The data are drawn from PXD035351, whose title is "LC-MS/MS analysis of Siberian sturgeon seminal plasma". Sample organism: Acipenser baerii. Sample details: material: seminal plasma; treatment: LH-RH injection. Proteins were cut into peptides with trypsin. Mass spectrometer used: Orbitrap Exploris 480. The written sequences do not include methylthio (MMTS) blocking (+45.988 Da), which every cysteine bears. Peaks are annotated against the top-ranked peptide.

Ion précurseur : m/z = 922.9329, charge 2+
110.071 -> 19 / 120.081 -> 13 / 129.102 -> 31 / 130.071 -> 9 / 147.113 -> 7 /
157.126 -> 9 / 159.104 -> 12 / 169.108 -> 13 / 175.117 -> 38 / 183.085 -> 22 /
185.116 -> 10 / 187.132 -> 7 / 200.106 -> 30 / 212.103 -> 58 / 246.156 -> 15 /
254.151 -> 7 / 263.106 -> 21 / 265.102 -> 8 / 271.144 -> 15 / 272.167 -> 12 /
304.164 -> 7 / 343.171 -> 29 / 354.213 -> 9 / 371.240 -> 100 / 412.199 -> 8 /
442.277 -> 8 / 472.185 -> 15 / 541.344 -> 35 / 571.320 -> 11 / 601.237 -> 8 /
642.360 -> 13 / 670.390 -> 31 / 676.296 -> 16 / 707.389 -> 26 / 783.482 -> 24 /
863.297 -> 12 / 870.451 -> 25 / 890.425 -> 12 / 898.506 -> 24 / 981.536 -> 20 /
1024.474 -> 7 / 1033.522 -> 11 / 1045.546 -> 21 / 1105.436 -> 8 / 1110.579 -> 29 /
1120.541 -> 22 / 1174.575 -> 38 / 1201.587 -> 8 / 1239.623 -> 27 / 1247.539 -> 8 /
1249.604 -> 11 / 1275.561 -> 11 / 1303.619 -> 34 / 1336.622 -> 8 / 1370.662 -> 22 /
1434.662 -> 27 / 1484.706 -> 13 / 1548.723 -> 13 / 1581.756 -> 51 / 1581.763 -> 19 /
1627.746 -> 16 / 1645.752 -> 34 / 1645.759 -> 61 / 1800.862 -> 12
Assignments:
- 175.117: y1
- 200.106: b2
- 354.213: y3-NH3
- 371.240: y3
- 472.185: PNME internal
- 541.344: y5
- 670.390: y6
- 783.482: y7
- 898.506: y8
- 981.536: y9-CH4SO
- 1045.546: y9
- 1110.579: y10-CH4SO
- 1174.575: y10
- 1239.623: y11-CH4SO
- 1303.619: y11
- 1370.662: y12-CH4SO
- 1434.662: y12
- 1484.706: y13-CH4SO
- 1548.723: y13
- 1581.763: y14-CH4SO
- 1627.746: y14-H2O
- 1645.759: y14
Call: AQPNMEEM(ox)DIEGIPVR (confidence 99%)
Modifications: oxidation on M8 | Molecular formula: C76H125N21O28S2 | Monoisotopic mass: 1843.8444 Da | Precursor error: +3.7 ppm | Matched intensity: 50% | Cleavages seen: 12 of 15 | From protein: Zonadhesin (EOD39_17202, A0A444V3Z8) | Observed mass: 1843.851 Da | Order taken from the database: A1-Q2, G12-I13, P14-V15